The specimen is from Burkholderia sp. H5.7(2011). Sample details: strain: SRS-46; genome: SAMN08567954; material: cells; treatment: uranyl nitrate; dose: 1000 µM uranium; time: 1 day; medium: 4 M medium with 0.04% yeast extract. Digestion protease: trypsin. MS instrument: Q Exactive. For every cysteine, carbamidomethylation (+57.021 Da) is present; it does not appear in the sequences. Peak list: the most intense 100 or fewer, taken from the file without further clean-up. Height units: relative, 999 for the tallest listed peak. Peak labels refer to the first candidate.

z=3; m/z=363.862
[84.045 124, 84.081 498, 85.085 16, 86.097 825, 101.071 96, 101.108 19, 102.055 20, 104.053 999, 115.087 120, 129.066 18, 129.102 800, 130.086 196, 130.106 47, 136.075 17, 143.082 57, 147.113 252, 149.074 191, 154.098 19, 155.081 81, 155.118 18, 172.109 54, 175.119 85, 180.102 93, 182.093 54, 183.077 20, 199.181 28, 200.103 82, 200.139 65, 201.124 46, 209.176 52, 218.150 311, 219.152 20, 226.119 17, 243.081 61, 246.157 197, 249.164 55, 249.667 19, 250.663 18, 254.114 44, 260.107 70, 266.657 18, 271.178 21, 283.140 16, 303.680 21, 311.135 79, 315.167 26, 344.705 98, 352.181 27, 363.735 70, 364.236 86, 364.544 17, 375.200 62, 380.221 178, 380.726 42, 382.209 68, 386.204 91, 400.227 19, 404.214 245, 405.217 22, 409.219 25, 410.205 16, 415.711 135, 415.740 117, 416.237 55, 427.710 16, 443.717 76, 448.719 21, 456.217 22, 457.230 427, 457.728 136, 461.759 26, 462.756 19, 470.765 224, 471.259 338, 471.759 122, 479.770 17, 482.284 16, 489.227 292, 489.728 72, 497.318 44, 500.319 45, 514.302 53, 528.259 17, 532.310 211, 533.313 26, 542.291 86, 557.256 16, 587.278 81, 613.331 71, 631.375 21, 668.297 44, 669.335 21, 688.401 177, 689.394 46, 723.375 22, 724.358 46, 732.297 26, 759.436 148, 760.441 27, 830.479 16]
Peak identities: Imm-E-H2O 84.045; Imm-L/I 86.097; a1 101.071; Imm-E 102.055; Imm-M 104.053; y1 175.119; b2-NH3 243.081; b2 260.107; y6 2+ 344.705; y7 2+ 380.221; y7 2+ M+1 380.726; y8 2+ 415.740; y8 2+ M+1 416.237; y6 688.401; y7 759.436; y7 M+1 760.441; y8 830.479
Suggested sequence: QMAALEALSR
ID confidence: very low
Next best: AAGVWDAISAK with an M+1 precursor, very low